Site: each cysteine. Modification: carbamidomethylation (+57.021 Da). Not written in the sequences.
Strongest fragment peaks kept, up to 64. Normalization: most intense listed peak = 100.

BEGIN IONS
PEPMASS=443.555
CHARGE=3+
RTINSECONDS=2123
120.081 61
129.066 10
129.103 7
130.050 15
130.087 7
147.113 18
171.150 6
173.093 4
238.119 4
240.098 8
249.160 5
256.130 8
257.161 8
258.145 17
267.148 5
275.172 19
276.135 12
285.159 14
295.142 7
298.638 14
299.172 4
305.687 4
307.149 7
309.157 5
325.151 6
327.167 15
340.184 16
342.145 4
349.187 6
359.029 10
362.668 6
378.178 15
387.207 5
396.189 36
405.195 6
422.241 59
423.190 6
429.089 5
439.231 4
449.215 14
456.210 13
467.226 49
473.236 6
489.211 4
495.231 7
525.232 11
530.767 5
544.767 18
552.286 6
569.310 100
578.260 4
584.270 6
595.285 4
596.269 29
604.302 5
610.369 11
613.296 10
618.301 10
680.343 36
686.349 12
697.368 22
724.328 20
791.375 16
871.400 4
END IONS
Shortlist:
- ASTATAEQFFQK - highly likely, 90%
PTMs: none | Chemical formula: C59H89N15O20 | Calculated monoisotopic mass: 1327.6408 Da | Intensity explained: 47% | Species: Homo sapiens | Residues whose order the peaks leave open: A1-E7
Fragment ions: immonium F (120.081); y_1-H2O (129.103); y_1-NH3 (130.087); y_1 (147.113); internal-TA (173.093); y_2-H2O (257.161); y_2-NH3 (258.145); internal-FF-CO (267.148); y_2 (275.172); internal-QF (276.135); y_4++ (285.159); internal-FF (295.142); y_5++ (349.187); y_6-NH3++ (405.195); y_3 (422.241); y_4-NH3 (552.286); y_4 (569.310); y_5-NH3 (680.343); y_5 (697.368)

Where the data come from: Sample species: Homo sapiens. The proteins were cleaved with trypsin. The peptide ions were fragmented by HCD.